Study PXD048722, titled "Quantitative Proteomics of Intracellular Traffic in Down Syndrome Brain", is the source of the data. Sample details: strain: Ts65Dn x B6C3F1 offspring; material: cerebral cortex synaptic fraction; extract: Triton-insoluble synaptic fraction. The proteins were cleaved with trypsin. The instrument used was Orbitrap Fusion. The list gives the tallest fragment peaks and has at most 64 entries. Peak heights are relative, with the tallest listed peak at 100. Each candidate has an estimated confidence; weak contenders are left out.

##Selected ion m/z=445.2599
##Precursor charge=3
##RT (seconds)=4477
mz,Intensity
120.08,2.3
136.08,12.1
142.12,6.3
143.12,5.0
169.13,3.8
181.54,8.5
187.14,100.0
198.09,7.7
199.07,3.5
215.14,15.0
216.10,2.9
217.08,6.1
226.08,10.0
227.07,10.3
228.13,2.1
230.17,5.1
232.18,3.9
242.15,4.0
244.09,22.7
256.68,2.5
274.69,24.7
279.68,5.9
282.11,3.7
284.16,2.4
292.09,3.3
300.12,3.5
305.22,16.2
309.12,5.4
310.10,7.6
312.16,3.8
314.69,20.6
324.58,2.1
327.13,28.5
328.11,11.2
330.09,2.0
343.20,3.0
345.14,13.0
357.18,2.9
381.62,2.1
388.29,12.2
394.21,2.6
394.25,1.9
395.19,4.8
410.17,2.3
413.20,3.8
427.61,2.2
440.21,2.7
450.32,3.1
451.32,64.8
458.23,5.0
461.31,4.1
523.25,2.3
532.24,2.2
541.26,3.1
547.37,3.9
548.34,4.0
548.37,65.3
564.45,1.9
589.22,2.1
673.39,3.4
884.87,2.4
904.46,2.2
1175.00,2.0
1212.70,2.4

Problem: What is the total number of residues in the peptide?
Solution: It contains 9 residues.

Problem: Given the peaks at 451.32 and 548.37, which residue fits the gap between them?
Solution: The step is 97.05; proline (P) has residue mass 97.05 and matches it.

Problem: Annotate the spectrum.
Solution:
* 187.14 = a2
* 199.07 = int(DT-H2O)
* 215.14 = b2
* 216.10 = int(QD-CO)
* 217.08 = int(DT)
* 228.13 = int(LN)
* 242.15 = int(IQ)
* 244.09 = int(QD)
* 274.69 = y2++
* 305.22 = tag ion
* 327.13 = int(QDT-H2O)
* 343.20 = b3
* 345.14 = int(QDT)
* 357.18 = int(IQD)
* 440.21 = b4-H2O
* 451.32 = y1
* 458.23 = b4
* 541.26 = b5-H2O
* 548.37 = y2

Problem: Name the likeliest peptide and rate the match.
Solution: {"TIQDTLNPK(+304.21)": "95%"}